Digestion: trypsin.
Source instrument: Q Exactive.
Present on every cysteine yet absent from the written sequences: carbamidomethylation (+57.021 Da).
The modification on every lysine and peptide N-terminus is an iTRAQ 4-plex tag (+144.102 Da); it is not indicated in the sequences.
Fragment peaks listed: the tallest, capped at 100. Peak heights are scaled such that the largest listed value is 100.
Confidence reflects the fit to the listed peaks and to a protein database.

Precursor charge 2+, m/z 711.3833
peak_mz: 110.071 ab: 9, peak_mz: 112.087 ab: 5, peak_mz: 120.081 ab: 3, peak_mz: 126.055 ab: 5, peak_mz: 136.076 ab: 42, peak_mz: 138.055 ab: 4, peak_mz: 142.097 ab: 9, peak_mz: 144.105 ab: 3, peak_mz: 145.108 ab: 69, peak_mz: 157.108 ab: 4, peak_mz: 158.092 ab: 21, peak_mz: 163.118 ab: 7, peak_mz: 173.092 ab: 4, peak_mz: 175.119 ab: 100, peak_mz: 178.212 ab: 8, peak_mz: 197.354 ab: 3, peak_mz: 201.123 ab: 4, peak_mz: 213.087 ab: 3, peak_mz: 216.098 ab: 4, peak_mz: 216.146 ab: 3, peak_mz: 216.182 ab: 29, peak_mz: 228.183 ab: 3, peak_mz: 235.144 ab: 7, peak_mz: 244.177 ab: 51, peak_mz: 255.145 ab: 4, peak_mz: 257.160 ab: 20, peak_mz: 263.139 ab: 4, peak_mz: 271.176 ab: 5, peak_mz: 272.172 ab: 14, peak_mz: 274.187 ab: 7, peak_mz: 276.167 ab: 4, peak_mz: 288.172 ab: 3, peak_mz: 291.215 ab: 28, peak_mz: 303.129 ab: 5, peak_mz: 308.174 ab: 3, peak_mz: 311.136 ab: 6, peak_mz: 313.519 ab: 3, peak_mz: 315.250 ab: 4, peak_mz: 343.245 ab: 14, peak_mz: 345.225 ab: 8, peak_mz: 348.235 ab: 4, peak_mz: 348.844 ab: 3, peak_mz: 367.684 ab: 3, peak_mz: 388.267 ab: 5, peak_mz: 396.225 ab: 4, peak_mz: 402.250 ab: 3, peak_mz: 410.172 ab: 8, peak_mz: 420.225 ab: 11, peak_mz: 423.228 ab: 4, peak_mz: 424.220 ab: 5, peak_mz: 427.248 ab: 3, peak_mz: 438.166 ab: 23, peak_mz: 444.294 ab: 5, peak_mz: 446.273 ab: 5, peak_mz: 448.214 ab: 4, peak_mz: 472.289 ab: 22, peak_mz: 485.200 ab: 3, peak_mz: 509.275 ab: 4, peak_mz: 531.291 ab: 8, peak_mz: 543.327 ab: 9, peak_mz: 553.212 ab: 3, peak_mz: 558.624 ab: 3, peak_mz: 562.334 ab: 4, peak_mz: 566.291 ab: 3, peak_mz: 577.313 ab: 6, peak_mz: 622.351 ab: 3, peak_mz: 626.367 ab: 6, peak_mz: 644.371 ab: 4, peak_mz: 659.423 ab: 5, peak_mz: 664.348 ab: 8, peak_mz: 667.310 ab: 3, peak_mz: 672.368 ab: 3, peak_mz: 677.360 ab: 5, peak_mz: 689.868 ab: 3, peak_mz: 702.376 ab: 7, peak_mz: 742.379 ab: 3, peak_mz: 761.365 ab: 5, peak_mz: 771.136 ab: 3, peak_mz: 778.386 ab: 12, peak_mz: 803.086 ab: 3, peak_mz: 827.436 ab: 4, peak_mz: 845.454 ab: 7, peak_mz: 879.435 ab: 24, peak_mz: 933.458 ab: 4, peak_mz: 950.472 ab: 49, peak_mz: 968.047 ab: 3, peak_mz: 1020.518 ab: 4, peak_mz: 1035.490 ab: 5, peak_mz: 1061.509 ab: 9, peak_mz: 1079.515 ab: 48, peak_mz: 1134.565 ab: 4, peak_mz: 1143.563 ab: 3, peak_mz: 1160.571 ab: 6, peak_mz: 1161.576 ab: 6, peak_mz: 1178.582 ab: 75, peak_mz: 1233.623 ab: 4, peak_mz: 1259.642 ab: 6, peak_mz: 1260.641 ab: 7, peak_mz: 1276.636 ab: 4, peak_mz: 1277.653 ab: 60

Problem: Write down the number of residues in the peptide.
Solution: A total of 12 residues.

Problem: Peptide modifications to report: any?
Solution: No.

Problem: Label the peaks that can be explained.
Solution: [(175.119, "y1 +R"), (274.187, "y2 +V"), (345.225, "y3 +A"), (446.273, "y4 +T"), (577.313, "y5 +M"), (664.348, "y6 +S"), (778.386, "y7 +N"), (879.435, "y8 +T"), (950.472, "y9 +A"), (1079.515, "y10 +E"), (1178.582, "y11 +V"), (244.177, "b1 +V"), (343.245, "b2 +V"), (472.289, "b3 +E"), (543.327, "b4 +A"), (644.371, "b5 +T"), (845.454, "b7 +NS"), (157.108, "y1-H2O"), (158.092, "y1-NH3"), (257.160, "y2-NH3"), (761.365, "y7-NH3"), (1061.509, "y10-H2O"), (1160.571, "y11-H2O"), (626.367, "b5-H2O"), (827.436, "b7-H2O"), (216.182, "a1"), (315.250, "a2"), (444.294, "a3"), (702.376, "precursor-H2O 2+"), (173.092, "internal-AT"), (216.098, "internal-TN"), (303.129, "internal-TNS"), (112.087, "immonium R-NH3"), (145.108, "intact tag"), (1161.576, "y11-H2O 13C")]

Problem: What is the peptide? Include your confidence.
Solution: VVEATNSMTAVR [99%]

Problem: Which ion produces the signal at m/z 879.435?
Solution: The peak at m/z 879.435 is assigned to y8, which represents the last 8 residues (TNSMTAVR), charge 1+.

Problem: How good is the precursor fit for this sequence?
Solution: The error is +3.8 ppm, given a calculated m/z of 711.3806.

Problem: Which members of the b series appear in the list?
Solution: b1, b2, b3, b4, b5 and b7.

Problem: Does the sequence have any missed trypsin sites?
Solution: Zero missed sites.